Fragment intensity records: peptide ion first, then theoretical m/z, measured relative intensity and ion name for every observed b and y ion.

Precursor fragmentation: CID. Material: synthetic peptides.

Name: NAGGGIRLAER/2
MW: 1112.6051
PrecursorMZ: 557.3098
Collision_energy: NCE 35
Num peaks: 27
175.1190 278 y(1)
186.0873 81 b(2)
243.1088 31 b(3)
300.1302 14 b(4)
304.1616 43 y(2)
322.6956 24 y(5)^2
357.1517 20 b(5)
375.1987 88 y(3)
379.2376 14 y(6)^2
405.7327 2 b(9)^2
407.7483 53 y(7)^2
436.2591 61 y(8)^2
464.7698 151 y(9)^2
470.2358 52 b(6)
470.2540 52 b(10)^2
488.2827 226 y(4)
500.2883 140 y(10)^2
626.3369 119 b(7)
644.3839 18 y(5)
739.4210 42 b(8)
757.4679 9 y(6)
810.4581 116 b(9)
814.4894 9 y(7)
871.5108 12 y(8)
928.5323 28 y(9)
939.5007 999 b(10)
999.5694 4 y(10)

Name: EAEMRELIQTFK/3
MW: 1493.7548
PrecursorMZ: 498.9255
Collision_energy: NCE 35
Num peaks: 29
147.1128 8 y(1)
147.5943 8 y(2)^2
201.0870 6 b(2)
262.1474 73 y(4)^2
294.1812 45 y(2)
318.6894 184 y(5)^2
330.1296 5 b(3)
373.6605 2 b(6)^2
375.2314 72 y(6)^2
395.2289 145 y(3)
430.2025 30 b(7)^2
439.7527 17 y(7)^2
461.1701 4 b(4)
517.8033 271 y(8)^2
523.2875 855 y(4)
550.7739 3 b(9)^2
583.3235 265 y(9)^2
601.2977 6 b(10)^2
617.2712 5 b(5)
636.3715 999 y(5)
647.8448 117 y(10)^2
674.8319 3 b(11)^2
683.3634 10 y(11)^2
746.3138 1 b(6)
749.4556 113 y(6)
859.3978 4 b(7)
878.4982 23 y(7)
972.4819 1 b(8)
1165.6398 1 y(9)

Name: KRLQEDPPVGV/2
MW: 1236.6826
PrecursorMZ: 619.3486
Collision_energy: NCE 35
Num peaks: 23
274.1761 1 y(3)
285.2033 3 b(2)
328.1979 1 b(5)^2
371.2289 25 y(4)
385.7114 2 b(6)^2
398.2874 1 b(3)
434.2378 3 b(7)^2
468.2816 999 y(5)
482.7642 19 b(8)^2
526.3460 9 b(4)
532.2984 201 b(9)^2
555.3011 4 y(10)^2
560.8091 59 b(10)^2
583.3086 20 y(6)
655.3886 21 b(5)
712.3512 3 y(7)
770.4155 982 b(6)
840.4098 1 y(8)
867.4683 12 b(7)
953.4938 3 y(9)
964.5211 1 b(8)
1063.5895 2 b(9)
1109.5950 2 y(10)

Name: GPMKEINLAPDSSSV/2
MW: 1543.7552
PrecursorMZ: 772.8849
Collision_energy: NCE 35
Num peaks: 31
286.1220 4 b(3)
292.1503 3 y(3)
379.1823 12 y(4)
414.2169 17 b(4)
442.2390 8 b(8)^2
477.7575 1 b(9)^2
494.2093 5 y(5)
526.2839 4 b(10)^2
543.2595 24 b(5)
583.7974 4 b(11)^2
591.2620 977 y(6)
627.3134 20 b(12)^2
630.3275 4 y(12)^2
656.3436 191 b(6)
662.2991 659 y(7)
670.8294 30 b(13)^2
714.3454 60 b(14)^2
744.3741 6 y(14)^2
775.3832 1 y(8)
883.4706 628 b(8)
889.4261 131 y(9)
954.5077 999 b(9)
1002.5102 15 y(10)
1051.5604 15 b(10)
1131.5529 14 y(11)
1166.5874 43 b(11)
1253.6195 18 b(12)
1259.6478 13 y(12)
1340.6515 12 b(13)
1390.6882 2 y(13)
1427.6835 1 b(14)